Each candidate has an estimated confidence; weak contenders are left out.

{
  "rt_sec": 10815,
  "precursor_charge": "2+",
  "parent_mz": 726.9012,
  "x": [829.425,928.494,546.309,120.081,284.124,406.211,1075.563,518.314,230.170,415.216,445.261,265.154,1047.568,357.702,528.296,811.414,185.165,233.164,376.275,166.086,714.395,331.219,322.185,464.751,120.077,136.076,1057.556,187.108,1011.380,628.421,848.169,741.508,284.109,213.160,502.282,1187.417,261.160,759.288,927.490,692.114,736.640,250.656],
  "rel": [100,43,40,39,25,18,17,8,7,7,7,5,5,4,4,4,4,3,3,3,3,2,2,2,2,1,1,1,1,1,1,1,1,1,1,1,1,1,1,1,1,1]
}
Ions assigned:
y1 +F 166.09
y2 +V 265.15
b1 +[+229.1629]-T 331.22
b2 +N 445.26
b3 +T 546.31
b5 +PA 714.40
b6 +D 829.43
b7 +V 928.49
b8 +F 1075.56
b3-H2O 528.30
b6-H2O 811.41
b8-H2O 1057.56
a3 518.31
a8 1047.57
internal IV-CO 185.17
internal IV 213.16
internal FI-CO 233.16
internal FI 261.16
internal PAD 284.12
immonium F 120.08
intact tag 230.17
Candidate: [+229.1629]-TNTPADVFIVF (very high)
PTMs: a TMT 6/10/11-plex tag on the N-terminus | Calculated mass: 1451.7863 Da | Precursor error: +1.0 ppm | Matched intensity: 86% | Cleavages seen: 9 of 10 | Organism: Homo sapiens | Specificity: one end was not made by the enzyme

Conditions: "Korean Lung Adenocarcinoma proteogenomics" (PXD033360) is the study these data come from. Organism(s): Homo sapiens. Proteolytic enzyme: trypsin. The mass spectrometer used was Q Exactive, with HCD as the fragmentation method.